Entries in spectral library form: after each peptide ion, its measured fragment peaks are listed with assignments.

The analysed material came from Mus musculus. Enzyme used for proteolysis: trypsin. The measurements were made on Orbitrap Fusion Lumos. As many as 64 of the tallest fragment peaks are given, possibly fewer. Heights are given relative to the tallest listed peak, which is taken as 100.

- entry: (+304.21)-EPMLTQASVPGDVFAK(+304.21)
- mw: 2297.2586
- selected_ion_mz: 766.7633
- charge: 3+
662.3524,100 b3
775.4369,66 b4
434.2586,59 b1
270.1087,46 int. PGD
522.3590,44 y2
451.3215,43 y1
1037.5981,43 y7
669.4276,42 y3
876.4823,27 b5
341.1847,24 int. SVPG
230.1142,20 int. TQ
429.7404,18
531.3127,17 b2
1377.6716,15
858.4754,15 b5-H2O
369.1788,14 int. VPGD
1144.6007,14 b8-H2O
230.1714,13
747.4389,13 a4
269.1260,13
438.7491,11
101.0711,11 imm(Q)
1376.6663,11
305.2164,10 whole tag
768.4983,10 y4
634.3561,10 a3
388.2223,9
438.2543,9
940.5554,8 y6
370.1755,8
538.2888,8
197.1285,7 int. VP
633.3593,7
155.0824,7 int. PG
120.0810,7 imm(F)
252.0974,7
119.0822,7
519.3024,7 y7++
136.0764,6
1004.5462,6 b6
460.2552,6
555.2919,6
493.7713,6
883.5156,6 y5
353.1479,6
104.0534,5 imm(M)
832.4678,5
425.2227,5
1371.6588,5
406.2654,5 a1
488.2514,5
1075.5886,4 b7
251.1145,4
200.1036,4 int. QA
861.4691,4
1162.6166,4 b8
212.1044,4 int. TQ-H2O
183.0776,4
461.2530,4
266.1594,4
195.0776,4
732.4203,4
516.2494,4 int. PGDVF
564.4068,4
//
Match confidence: 99%

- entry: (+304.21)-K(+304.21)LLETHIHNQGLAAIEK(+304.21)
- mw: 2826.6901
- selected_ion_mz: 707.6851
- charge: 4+
840.4232,100
110.0718,71 imm(H)
451.3231,54 y1
233.1659,51
680.3937,49
565.3712,38
120.0815,37
665.9265,34 b6++
230.1713,33
261.1616,29
580.3647,29 y2
445.2108,29
627.3735,23 b11+++
332.1259,23
376.1884,22
651.9274,21
388.2928,21
305.2164,19 whole tag
463.2203,18
1259.7129,17
823.3901,15
693.4562,15 y3
597.3945,15 b5++
953.5189,15
546.8748,13 b4++
764.4797,13 y4
608.3619,13 b10+++
175.1204,12
722.4640,12 b7++
323.2275,12
263.1049,12
1148.7286,10
661.3270,10
203.0685,10
923.4564,10
298.1394,10
1153.2495,9
643.3218,9
350.1346,9
1260.7700,9
886.4392,9
173.1299,9
1040.5387,9
835.5143,9 y5
822.4208,8
2665.3040,8
655.7388,8
201.1246,8
665.0714,8 b12+++
398.3607,8
411.2259,8
226.3215,8
435.2286,7
659.8737,7
450.3240,7
580.2271,7
248.0692,7
272.0766,7
//
Match confidence: 99%

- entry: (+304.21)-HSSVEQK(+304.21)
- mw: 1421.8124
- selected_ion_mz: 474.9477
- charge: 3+
110.0718,100 imm(H)
175.1197,43
305.2141,41 whole tag
299.6690,35 b3-H2O++
451.3220,33 y1
221.6423,31 b1++
323.2253,31
230.1720,29
207.6436,28
362.2375,25
256.1525,22 b2-H2O++
442.2752,21 b1
418.3002,20
348.2227,20
337.2060,18
272.1733,16
548.3757,16
290.6648,14
119.1153,14
447.3269,14
562.3528,14 y2-NH3
616.3407,13 b3
579.3852,13 y2
265.1585,12 b2++
121.1221,11
414.2802,11 a1
308.6738,11 b3++
708.4249,11 y3
116.0718,10
251.1598,10
388.2903,9
598.3341,9 b3-H2O
102.0556,8 imm(E)
458.2198,8
806.4670,8
156.0780,8
390.3054,8
344.2096,8
136.0763,7
249.0991,7
385.2568,7
273.1349,7
466.2502,6
157.0608,6
720.4644,6
151.0981,6
1113.6450,6
112.0874,6
301.1309,6
180.0943,6
1112.6306,6
690.4124,6 y3-H2O
343.2206,6
1111.6699,6
194.8331,6
553.3244,6
699.3647,5
285.6707,5
146.1650,5
793.4582,5
719.4614,5
321.2091,5
248.1948,5
136.7960,4
//
Match confidence: 95%

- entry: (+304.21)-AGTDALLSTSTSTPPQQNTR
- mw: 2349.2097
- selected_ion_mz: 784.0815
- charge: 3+
720.3877,100 b5
833.4717,76 b6
840.4374,62 y7
649.3515,57 b4
376.2543,45 b1
1412.8304,34
1411.7760,28
360.6976,26
230.1717,25
489.3390,23
743.3852,23 y6
1413.7782,22
171.0777,20 int. ST-H2O
420.7224,20 y7++
305.2159,19 whole tag
1028.5166,18 y9
767.4268,16
823.4142,16 y7-NH3
652.3903,15
946.5650,14 b7
991.6360,13
175.1195,13 y1
941.4818,13 y8
348.2590,13 a1
1216.6108,12 y11
451.3215,11
1406.7560,10
298.1406,10
1129.5642,9 y10
434.2601,9
1128.6713,8
992.5006,8
775.4355,8
372.1947,8 y6++
821.5472,8
747.4522,8
564.8516,7
1117.6560,7
227.1039,7
504.7881,7
624.4094,7
406.2644,7
189.0871,7 int. ST
580.3868,7
517.3004,7
381.8075,6
369.1792,6
177.8156,6
//
Match confidence: 99%